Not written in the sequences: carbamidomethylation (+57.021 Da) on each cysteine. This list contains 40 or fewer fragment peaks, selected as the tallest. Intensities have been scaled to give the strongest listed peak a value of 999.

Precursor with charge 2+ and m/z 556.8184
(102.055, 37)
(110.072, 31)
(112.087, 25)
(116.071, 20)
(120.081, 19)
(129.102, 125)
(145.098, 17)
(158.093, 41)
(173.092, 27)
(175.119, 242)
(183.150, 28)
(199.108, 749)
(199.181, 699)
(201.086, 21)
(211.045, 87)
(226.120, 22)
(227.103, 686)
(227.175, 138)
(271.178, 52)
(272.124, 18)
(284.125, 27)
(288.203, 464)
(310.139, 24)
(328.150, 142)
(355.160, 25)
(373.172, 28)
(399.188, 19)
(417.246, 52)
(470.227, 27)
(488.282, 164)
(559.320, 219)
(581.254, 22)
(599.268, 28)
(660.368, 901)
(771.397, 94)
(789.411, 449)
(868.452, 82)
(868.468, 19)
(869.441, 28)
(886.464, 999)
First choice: LLPETAAEIR
Assignment confidence: 99%
Theoretical neutral mass: 1111.6237 Da; Precursor mass error: -1.3 ppm; Bond coverage: 8 of 9; Source protein: 3-methylmercaptopropionyl-CoA dehydrogenase (acaD, Q0KEG1); Precursor neutral mass: 1111.622 Da
Peak identities:
(102.055, 37) <imm E>
(110.072, 31) <?>
(112.087, 25) <imm R-NH3>
(116.071, 20) <?>
(120.081, 19) <?>
(129.102, 125) <?>
(145.098, 17) <internal TA-CO>
(158.093, 41) <y1-NH3>
(173.092, 27) <internal TA>
(175.119, 242) <y1>
(183.150, 28) <?>
(199.108, 749) <internal PE-CO>
(199.181, 699) <a2>
(201.086, 21) <internal AE>
(211.045, 87) <?>
(226.120, 22) <?>
(227.103, 686) <internal PE>
(227.175, 138) <b2>
(271.178, 52) <y2-NH3>
(272.124, 18) <internal AAE>
(284.125, 27) <?>
(288.203, 464) <y2>
(310.139, 24) <internal PET-H2O>
(328.150, 142) <internal PET>
(355.160, 25) <?>
(373.172, 28) <internal ETAA>
(399.188, 19) <internal PETA>
(417.246, 52) <y3>
(470.227, 27) <internal PETAA>
(488.282, 164) <y4>
(559.320, 219) <y5>
(581.254, 22) <?>
(599.268, 28) <internal PETAAE>
(660.368, 901) <y6>
(771.397, 94) <y7-H2O>
(789.411, 449) <y7>
(868.452, 82) <y8-H2O>
(868.468, 19) <?>
(869.441, 28) <y8-NH3>
(886.464, 999) <y8>

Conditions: In terms of species, the sample is from Cupriavidus necator H16. Sample conditions: strain: Re2058/pCB113 (derived from H16); material: promoter pull-down eluate from crude protein extract; medium: mineral salts medium with canola oil and urea; treatment: promoter DNA pull-down. The protease used was trypsin. The peptides were measured on Q Exactive HF. Note that fragments of known charge are reported as if singly charged.